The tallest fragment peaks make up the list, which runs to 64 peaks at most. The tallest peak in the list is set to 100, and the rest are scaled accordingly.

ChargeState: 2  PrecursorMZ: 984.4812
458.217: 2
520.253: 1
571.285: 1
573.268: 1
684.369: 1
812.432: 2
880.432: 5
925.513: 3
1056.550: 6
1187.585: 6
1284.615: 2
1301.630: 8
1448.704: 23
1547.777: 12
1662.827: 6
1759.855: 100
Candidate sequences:
  AHPDVFNMMLQILED(-h2o)GR (confidence 60%)
  AHPDVFNMMLQILE(-h2o)DGR (confidence 25%)
The site of the modification is ambiguous.
Labelled peaks, assuming the first:
458.217: 2 <?>
520.253: 1 <b5>
571.285: 1 <y5>
573.268: 1 <int PDVFN>
684.369: 1 <y6>
812.432: 2 <y7>
880.432: 5 <y15 2+>
925.513: 3 <y8>
1056.550: 6 <y9>
1187.585: 6 <y10>
1284.615: 2 <y11-NH3>
1301.630: 8 <y11>
1448.704: 23 <y12>
1547.777: 12 <y13>
1662.827: 6 <?>
1759.855: 100 <y15>

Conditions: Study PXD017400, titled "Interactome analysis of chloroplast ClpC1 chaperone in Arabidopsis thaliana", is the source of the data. The analysed material came from Arabidopsis thaliana. Recorded for this sample: material: rosette leaf, StrepTactin affinity eluate. Proteolysis: trypsin. Instrument: Q Exactive.